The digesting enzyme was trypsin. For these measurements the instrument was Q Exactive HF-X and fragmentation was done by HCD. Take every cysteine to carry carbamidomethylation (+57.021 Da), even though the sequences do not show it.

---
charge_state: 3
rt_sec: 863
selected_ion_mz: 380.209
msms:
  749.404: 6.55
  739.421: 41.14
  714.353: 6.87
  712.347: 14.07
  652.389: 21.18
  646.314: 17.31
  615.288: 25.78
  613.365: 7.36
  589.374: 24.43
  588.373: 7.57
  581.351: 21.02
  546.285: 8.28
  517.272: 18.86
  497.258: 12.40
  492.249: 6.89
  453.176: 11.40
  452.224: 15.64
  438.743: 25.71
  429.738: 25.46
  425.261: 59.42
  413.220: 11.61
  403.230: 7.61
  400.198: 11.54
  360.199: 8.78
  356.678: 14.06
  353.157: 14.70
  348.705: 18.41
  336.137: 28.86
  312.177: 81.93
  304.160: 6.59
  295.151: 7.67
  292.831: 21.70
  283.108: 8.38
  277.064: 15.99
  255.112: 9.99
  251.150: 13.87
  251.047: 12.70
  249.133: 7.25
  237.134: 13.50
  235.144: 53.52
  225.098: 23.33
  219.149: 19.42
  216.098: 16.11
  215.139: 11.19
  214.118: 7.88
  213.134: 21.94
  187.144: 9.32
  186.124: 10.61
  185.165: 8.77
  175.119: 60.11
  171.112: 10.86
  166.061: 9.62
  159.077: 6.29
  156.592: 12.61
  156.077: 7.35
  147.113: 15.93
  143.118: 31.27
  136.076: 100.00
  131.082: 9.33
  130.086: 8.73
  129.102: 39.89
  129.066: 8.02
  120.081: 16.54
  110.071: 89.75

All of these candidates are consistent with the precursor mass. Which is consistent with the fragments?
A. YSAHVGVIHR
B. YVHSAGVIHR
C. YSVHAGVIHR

Selected: B, YVHSAGVIHR.

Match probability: 99%
Fragment ions: 110.07 (H immonium); 129.07 (int(AG)); 131.08 (int(SA-CO)); 136.08 (Y immonium); 156.59 (y2(2+)); 159.08 (int(SA)); 175.12 (y1); 213.13 (y3(2+)); 216.10 (int(SAG)); 225.10 (int(HS)); 235.14 (a2); 237.13 (int(VH)); 251.15 (int(IH)); 292.83 (y8(3+)); 295.15 (y2-NH3); 312.18 (y2); 353.16 (int(HSAG)); 400.20 (b3); 425.26 (y3); 429.74 (y8-H2O(2+)); 438.74 (y8(2+)); 581.35 (y5); 615.29 (b6); 652.39 (y6); 714.35 (b7); 739.42 (y7)